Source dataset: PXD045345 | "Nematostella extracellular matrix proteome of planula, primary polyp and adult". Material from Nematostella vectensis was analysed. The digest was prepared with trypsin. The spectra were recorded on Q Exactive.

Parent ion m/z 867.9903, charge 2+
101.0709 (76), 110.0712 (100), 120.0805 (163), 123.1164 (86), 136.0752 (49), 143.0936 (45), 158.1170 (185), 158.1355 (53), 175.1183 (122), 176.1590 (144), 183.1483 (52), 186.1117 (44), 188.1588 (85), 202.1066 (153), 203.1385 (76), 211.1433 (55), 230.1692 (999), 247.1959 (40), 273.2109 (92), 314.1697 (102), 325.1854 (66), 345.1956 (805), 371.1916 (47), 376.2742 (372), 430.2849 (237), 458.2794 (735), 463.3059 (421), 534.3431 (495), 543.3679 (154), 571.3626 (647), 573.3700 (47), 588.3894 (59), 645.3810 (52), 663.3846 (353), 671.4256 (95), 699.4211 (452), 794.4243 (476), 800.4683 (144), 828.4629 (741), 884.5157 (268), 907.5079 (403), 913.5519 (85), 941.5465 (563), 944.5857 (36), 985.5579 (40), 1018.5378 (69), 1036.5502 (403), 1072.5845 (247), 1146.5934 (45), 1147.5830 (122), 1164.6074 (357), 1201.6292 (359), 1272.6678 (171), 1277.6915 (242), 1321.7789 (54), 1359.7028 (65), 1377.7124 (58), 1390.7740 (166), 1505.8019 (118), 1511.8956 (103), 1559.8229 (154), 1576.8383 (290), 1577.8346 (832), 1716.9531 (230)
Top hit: [TMT6plex]-DLLQELMEASK[TMT6plex]
Probability correct: 99%
Modifications: a TMT 6/10/11-plex tag on the N-terminus and a TMT 6/10/11-plex tag on K11; Monoisotopic mass: 1733.9639 Da; Precursor error: +1.2 ppm; Source protein: asparaginase (NEMVEDRAFT_v1g10699, A7SXJ3); Location: 193-203; Taxon: Nematostella vectensis; Order not fixed by the main ion series: none
Peak assignments:
101.0709 76 imm. Q
110.0712 100 ?
120.0805 163 ?
123.1164 86 ?
136.0752 49 ?
143.0936 45 ?
158.1170 185 ?
158.1355 53 ?
175.1183 122 ?
176.1590 144 ?
183.1483 52 ?
186.1117 44 ?
188.1588 85 ?
202.1066 153 ?
203.1385 76 ?
211.1433 55 ?
230.1692 999 tag ion
247.1959 40 ?
273.2109 92 ?
314.1697 102 ?
325.1854 66 ?
345.1956 805 b1
371.1916 47 int LQE
376.2742 372 y1
430.2849 237 a2
458.2794 735 b2
463.3059 421 y2
534.3431 495 y3
543.3679 154 a3
571.3626 647 b3
573.3700 47 ?
588.3894 59 ?
645.3810 52 ?
663.3846 353 y4
671.4256 95 a4
699.4211 452 b4
794.4243 476 y5
800.4683 144 a5
828.4629 741 b5
884.5157 268 ?
907.5079 403 y6
913.5519 85 a6
941.5465 563 b6
944.5857 36 ?
985.5579 40 ?
1018.5378 69 y7-H2O
1036.5502 403 y7
1072.5845 247 b7
1146.5934 45 y8-H2O
1147.5830 122 y8-NH3
1164.6074 357 y8
1201.6292 359 b8
1272.6678 171 b9
1277.6915 242 y9
1321.7789 54 ?
1359.7028 65 b10
1377.7124 58 ?
1390.7740 166 y10
1505.8019 118 ?
1511.8956 103 ?
1559.8229 154 ?
1576.8383 290 ?
1577.8346 832 ?
1716.9531 230 ?